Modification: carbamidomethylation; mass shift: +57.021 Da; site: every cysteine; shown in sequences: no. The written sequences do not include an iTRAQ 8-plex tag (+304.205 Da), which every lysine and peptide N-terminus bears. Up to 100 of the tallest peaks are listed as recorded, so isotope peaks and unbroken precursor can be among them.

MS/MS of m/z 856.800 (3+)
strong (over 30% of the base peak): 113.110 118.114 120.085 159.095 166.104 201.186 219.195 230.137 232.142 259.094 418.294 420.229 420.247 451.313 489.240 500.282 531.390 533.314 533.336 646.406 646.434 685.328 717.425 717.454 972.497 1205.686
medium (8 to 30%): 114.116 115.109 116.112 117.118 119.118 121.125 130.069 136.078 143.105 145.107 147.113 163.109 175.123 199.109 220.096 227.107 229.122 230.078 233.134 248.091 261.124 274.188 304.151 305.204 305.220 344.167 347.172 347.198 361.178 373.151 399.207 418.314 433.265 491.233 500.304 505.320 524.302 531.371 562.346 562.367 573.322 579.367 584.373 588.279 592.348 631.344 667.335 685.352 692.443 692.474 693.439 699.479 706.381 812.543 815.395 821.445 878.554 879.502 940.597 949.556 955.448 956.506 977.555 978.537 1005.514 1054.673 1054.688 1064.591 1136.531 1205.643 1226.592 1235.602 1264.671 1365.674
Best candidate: DILAPYLDVAEN[Deamidated]AWLQK
Match probability: 0.90
Formula: C105[13C]14H186N26[15N]2O34 | Backbone bonds with an ion: 13 of 16 | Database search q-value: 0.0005
Peaks accounted for:
ion	m/z
tag reporter	113.110
tag reporter	114.116
tag reporter	115.109
tag reporter	116.112
tag reporter	117.118
tag reporter	118.114
tag reporter	119.118
Imm-Y	136.078
int(N[Deamidated]AW)	373.151
b1	420.247
y1	451.313
a2	505.320
y6-NH3++	524.302
b2	533.314
y2-NH3	562.346
y2	579.367
b3	646.406
y3	692.474
b4	717.454
y4	878.554
y5	949.556
b6	977.555
y6	1064.591
b8	1205.686
y8	1264.671

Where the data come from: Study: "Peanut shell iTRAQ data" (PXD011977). Biological source: Arachis hypogaea. Recorded for this sample: run type: fraction series; material: shell; extract: high-pH reversed-phase peptide fraction; itraq channels: mixed treatment conditions. The protease here was trypsin. Which instrument? TripleTOF 5600.